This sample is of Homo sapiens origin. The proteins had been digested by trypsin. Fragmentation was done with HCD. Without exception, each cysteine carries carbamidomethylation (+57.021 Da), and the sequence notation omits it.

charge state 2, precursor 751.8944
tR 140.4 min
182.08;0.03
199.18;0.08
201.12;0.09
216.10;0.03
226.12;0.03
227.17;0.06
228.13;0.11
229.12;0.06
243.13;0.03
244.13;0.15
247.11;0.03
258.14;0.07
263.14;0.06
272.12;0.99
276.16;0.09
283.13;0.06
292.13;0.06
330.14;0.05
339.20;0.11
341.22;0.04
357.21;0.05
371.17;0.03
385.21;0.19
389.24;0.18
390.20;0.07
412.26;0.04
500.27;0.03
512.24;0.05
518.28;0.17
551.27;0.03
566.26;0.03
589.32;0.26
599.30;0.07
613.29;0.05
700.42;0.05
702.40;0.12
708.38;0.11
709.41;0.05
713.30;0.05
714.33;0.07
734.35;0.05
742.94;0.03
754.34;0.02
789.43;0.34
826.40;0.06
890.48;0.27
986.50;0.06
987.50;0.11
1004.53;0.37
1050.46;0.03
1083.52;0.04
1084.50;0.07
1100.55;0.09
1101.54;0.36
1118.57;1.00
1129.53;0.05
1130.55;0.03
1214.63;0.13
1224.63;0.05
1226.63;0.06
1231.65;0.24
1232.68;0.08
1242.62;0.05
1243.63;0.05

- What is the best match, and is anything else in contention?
  [+43.0058]-DIINNTSLAELEK
Probability correct: 99%

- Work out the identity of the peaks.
  * 199.18 = II-CO internal
* 201.12 = SL internal
* 216.10 = NT internal
* 227.17 = II internal
* 228.13 = IN internal
* 244.13 = a2
* 258.14 = y2-H2O
* 272.12 = b2
* 276.16 = y2
* 330.14 = NNT internal
* 341.22 = IIN internal
* 357.21 = a3
* 385.21 = b3
* 389.24 = y3
* 500.27 = y4-H2O
* 518.28 = y4
* 551.27 = y10-NH3 2+
* 589.32 = y5
* 702.40 = y6
* 789.43 = y7
* 890.48 = y8
* 987.50 = y9-NH3
* 1004.53 = y9
* 1100.55 = y10-H2O
* 1101.54 = y10-NH3
* 1118.57 = y10
* 1214.63 = y11-NH3
* 1231.65 = y11

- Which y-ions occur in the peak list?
  y2, y3, y4, y5, y6, y7, y8, y9, y10 and y11.

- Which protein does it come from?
  Poly(A)-specific ribonuclease PARN (PARN, O95453), residues 336 to 348.

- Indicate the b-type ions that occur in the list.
  b2 and b3.

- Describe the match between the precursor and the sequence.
  Calculated m/z: 751.8885; error: +7.9 ppm.